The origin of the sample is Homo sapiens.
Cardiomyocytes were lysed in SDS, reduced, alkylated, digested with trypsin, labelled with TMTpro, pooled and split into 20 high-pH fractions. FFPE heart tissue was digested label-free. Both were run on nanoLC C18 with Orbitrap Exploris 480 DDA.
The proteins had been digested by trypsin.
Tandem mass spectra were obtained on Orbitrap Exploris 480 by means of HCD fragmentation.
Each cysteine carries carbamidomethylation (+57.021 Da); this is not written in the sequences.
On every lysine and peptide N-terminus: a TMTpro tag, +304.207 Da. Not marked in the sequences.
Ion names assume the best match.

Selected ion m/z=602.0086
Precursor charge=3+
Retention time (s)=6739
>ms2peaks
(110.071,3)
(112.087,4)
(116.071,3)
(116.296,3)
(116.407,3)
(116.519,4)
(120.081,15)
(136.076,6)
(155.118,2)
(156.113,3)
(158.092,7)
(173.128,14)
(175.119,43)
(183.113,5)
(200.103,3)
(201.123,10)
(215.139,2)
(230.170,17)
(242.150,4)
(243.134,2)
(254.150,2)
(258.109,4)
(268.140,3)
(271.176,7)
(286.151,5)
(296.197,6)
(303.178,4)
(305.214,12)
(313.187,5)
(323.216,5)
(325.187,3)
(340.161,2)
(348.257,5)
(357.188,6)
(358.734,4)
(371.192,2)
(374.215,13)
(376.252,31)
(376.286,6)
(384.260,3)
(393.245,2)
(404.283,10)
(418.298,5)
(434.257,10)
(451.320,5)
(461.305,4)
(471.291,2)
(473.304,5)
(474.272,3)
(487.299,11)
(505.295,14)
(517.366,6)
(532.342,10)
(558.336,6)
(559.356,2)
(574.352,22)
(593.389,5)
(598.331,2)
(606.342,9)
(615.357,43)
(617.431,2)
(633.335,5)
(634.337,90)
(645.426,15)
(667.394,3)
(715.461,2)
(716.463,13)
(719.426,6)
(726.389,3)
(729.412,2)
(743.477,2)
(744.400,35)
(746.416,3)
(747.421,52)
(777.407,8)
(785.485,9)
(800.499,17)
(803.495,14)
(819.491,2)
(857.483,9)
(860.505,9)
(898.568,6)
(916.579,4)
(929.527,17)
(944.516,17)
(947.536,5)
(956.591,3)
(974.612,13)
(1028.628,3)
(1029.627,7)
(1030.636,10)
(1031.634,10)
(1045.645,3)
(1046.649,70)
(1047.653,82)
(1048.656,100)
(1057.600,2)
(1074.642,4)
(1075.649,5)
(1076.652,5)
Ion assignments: 175.119 [y1 +R], 303.178 [y2 +Q], 374.215 [y3 +A], 487.299 [y4 +I], 558.336 [y5 +A], 615.357 [y6 +G], 744.400 [y7 +E], 857.483 [y8 +L], 944.516 [y9 +S], 1057.600 [y10 +L], 434.257 [b1 +E], 505.295 [b2 +A], 634.337 [b3 +E], 747.421 [b4 +I], 860.505 [b5 +L], 947.536 [b6 +S], 158.092 [y1-NH3], 286.151 [y2-NH3], 357.188 [y3-NH3], 598.331 [y6-NH3], 726.389 [y7-H2O], 729.412 [b4-H2O], 929.527 [b6-H2O], 606.342 [a3], 719.426 [a4], 242.150 [int. GAI], 258.109 [int. EGA], 313.187 [int. IAQ], 371.192 [int. LEGA], 112.087 [Imm-R-NH3], 305.214 [cleaved tag]
Best match: EAEILSLEGAIAQR
Confidence in the match: confident
Monoisotopic mass: 1803.0063 Da
Precursor mass error: -1.3 ppm
Share of listed intensity explained: 40%
Protein: E3 ubiquitin-protein ligase TRIM56 (TRIM56, Q9BRZ2)
Taxon: Homo sapiens
Precursor neutral mass: 1803.004 Da